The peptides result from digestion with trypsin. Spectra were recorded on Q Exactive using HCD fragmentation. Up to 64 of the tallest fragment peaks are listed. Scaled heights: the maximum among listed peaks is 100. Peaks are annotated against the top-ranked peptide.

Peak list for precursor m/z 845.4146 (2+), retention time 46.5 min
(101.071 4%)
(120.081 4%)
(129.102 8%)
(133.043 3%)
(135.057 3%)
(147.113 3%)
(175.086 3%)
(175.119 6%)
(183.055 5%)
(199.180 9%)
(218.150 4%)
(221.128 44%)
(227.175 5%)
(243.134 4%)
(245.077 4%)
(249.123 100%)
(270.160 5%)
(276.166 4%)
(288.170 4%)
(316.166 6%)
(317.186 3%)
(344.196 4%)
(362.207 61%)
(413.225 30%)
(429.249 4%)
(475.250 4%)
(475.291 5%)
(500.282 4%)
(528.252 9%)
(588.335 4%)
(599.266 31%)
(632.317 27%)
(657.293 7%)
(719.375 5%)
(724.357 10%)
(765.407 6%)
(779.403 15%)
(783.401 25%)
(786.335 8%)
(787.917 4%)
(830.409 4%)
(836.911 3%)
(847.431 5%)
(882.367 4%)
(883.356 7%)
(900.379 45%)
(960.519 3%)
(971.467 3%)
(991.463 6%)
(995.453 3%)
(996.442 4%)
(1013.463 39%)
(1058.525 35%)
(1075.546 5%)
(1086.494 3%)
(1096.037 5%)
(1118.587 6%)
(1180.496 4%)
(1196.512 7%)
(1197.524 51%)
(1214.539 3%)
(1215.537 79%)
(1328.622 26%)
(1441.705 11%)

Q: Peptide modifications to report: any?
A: Reportable modification: yes; oxidation on W5.

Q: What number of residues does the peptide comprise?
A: Number of residues: 13.

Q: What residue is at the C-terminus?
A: Arginine (R)

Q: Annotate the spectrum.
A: 175.12 -> y1 +R, 276.17 -> y2 +T, 413.23 -> y3 +H, 528.25 -> y4 +D, 657.29 -> y5 +E, 786.34 -> y6 +E, 900.38 -> y7 +N, 1013.46 -> y8 +I, 1215.54 -> y9 +W(+15.99), 1328.62 -> y10 +I, 1441.71 -> y11 +L, 249.12 -> b2 +TF, 362.21 -> b3 +L, 475.29 -> b4 +I, 882.37 -> y7-H2O, 883.36 -> y7-NH3, 995.45 -> y8-H2O, 996.44 -> y8-NH3, 1197.52 -> y9-H2O, 599.27 -> y9-H2O 2+, 344.20 -> b3-H2O, 221.13 -> a2, 199.18 -> int. LI-CO, 227.18 -> int. LI, 245.08 -> int. ED, 288.17 -> int. IW(+15.99)-CO, 316.17 -> int. IW(+15.99), 429.25 -> int. LIW(+15.99), 120.08 -> immonium F

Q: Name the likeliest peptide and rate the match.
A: TFLIW(+15.99)INEEDHTR
P(correct): 90%

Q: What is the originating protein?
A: Creatine kinase S-type, mitochondrial (CKMT2, P17540), residues 258 to 270.

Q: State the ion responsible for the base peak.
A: mz=249.123; ion=b2; description=the first 2 residues (TF), charge 1+